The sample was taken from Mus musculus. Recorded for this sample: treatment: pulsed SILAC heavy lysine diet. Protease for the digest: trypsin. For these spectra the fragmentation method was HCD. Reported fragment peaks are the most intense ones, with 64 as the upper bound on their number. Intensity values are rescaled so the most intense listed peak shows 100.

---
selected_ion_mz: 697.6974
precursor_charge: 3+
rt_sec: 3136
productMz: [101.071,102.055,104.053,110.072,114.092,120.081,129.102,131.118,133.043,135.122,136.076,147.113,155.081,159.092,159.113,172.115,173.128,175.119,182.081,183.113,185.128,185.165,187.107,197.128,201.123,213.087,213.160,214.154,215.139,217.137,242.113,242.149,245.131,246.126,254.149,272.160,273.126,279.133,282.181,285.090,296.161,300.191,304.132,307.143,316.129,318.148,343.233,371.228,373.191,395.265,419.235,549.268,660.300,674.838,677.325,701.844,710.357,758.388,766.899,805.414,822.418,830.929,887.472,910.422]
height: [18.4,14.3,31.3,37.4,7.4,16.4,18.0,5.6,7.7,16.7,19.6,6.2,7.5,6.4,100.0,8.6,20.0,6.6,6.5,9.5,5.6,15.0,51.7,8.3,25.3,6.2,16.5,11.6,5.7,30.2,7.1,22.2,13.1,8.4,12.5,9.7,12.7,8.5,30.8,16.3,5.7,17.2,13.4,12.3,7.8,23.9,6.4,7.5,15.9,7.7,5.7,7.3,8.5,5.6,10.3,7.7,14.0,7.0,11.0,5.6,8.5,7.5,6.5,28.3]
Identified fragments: immonium Q 101.071 | immonium E 102.055 | immonium M 104.053 | a2 159.113 | y1 175.119 | b2 187.107 | b3 318.148 | int. LEK 371.228 | int. MLQ 373.191 | y3 419.235 | y5-NH3 660.300 | y11++ 674.838 | y5 677.325 | y12-NH3++ 701.844 | y12++ 710.357 | y13-NH3++ 758.388 | y13++ 766.899 | y6 805.414 | y14-NH3++ 822.418 | y14++ 830.929 | y15++ 887.472
Best hit: SVMLQIAATELEKEESR[Deamidated]R (confidence 65%)
Neutral mass: 2090.070 Da